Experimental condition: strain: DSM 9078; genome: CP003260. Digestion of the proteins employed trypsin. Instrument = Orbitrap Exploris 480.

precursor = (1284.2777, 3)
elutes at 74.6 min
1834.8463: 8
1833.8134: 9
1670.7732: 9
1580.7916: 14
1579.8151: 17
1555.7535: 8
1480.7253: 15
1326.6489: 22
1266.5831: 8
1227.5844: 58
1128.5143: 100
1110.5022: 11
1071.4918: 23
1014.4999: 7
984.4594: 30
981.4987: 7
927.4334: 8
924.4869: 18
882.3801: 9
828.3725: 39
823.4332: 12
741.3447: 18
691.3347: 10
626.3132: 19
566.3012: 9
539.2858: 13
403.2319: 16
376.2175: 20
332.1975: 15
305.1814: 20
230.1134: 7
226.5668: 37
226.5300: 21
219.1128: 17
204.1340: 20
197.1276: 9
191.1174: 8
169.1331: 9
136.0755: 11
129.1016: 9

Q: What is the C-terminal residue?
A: Lysine [K].

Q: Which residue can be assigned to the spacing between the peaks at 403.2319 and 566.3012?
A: Gap 163.0693: tyrosine (Y), residue mass 163.0633.

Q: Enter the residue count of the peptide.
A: 37 residues long.

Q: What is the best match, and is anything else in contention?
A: {"AFIAYKETGSTDPVVTSSYYDTQVVGSGVSDSYATGK": "very strong"}

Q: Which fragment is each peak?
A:
- 129.1016: y_1-18
- 136.0755: Y immonium
- 169.1331: int(PV-28)
- 191.1174: a_2
- 197.1276: int(PV)
- 204.1340: y_2
- 219.1128: b_2
- 230.1134: int(TQ)
- 305.1814: y_3
- 332.1975: b_3
- 376.2175: y_4
- 403.2319: b_4
- 539.2858: y_5
- 566.3012: b_5
- 626.3132: y_6
- 691.3347: b_13^2+
- 741.3447: y_7
- 823.4332: b_7
- 828.3725: y_8
- 924.4869: b_8
- 927.4334: y_9
- 981.4987: b_9
- 984.4594: y_10
- 1071.4918: y_11
- 1110.5022: y_12-18
- 1128.5143: y_12
- 1227.5844: y_13
- 1266.5831: b_12-18
- 1326.6489: y_14
- 1480.7253: b_14
- 1555.7535: y_16
- 1579.8151: b_15
- 1670.7732: y_17

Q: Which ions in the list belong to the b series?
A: b2, b3, b4, b5, b7, b8, b9, b13, b14 and b15.

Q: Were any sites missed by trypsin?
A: Number missed: 1, directly after K6.